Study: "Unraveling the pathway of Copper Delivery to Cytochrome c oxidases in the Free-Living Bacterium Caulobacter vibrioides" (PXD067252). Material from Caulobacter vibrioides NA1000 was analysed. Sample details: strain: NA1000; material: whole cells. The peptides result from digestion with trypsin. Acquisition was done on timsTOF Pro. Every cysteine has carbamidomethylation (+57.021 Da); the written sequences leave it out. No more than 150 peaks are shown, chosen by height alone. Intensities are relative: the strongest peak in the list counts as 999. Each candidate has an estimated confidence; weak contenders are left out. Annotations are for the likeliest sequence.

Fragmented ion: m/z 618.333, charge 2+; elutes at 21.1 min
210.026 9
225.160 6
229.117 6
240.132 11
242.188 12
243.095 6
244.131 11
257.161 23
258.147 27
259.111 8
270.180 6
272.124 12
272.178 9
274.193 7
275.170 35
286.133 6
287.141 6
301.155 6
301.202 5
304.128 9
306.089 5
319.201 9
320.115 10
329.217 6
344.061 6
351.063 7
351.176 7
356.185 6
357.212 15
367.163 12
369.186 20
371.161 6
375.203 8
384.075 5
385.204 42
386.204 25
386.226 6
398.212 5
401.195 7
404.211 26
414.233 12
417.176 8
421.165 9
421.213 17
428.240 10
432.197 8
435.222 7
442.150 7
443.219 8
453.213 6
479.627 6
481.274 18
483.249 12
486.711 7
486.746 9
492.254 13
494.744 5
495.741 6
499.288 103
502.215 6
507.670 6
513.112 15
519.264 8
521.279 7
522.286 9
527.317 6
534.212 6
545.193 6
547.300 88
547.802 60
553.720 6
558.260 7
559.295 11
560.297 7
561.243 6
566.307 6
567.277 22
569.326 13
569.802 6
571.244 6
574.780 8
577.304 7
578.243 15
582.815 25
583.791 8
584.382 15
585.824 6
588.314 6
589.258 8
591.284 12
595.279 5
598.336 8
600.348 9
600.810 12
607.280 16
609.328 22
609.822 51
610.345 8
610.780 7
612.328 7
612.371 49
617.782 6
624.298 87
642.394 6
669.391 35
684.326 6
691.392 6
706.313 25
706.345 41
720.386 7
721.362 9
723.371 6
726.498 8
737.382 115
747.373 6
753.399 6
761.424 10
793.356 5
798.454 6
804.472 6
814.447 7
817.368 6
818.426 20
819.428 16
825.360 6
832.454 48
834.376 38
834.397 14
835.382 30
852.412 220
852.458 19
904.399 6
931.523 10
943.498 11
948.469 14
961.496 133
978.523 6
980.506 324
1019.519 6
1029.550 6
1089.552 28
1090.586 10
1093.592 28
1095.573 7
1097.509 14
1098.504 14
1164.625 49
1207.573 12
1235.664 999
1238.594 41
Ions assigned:
m/z 275.170: y2 +QK
m/z 404.211: y3 +E
m/z 567.277: y4 +Y
m/z 624.298: y5 +G
m/z 737.382: y6 +I
m/z 852.412: y7 +D
m/z 980.506: y8 +K
m/z 1093.592: y9 +I
m/z 547.300: y9++
m/z 1164.625: y10 +A
m/z 582.815: y10++
m/z 499.288: b5
m/z 612.371: b6 +I
m/z 669.391: b7 +G
m/z 832.454: b8 +Y
m/z 961.496: b9 +E
m/z 1089.552: b10 +Q
m/z 257.161: y2-H2O
m/z 258.147: y2-NH3
m/z 386.204: y3-H2O
m/z 607.280: y5-NH3
m/z 834.397: y7-H2O
m/z 481.274: b5-H2O
m/z 814.447: b8-H2O
m/z 943.498: b9-H2O
m/z 609.328: precursor-H2O++
m/z 609.822: precursor-NH3++
m/z 1235.664: precursor
m/z 229.117: int(DI)
m/z 242.188: int(IK)
m/z 244.131: int(KD)
m/z 357.212: int(IKD)
m/z 414.233: int(KDIG)
m/z 547.802: y9++ iso1
Suggested sequence: AAIKDIGYEQK
Confidence in the match: near certain, 99%
Elemental formula: C55H90N14O18; Calculated monoisotopic mass: 1234.6558 Da; Backbone bonds with an ion: 10 of 10; Species: Caulobacter vibrioides; Measured neutral mass: 1234.651 Da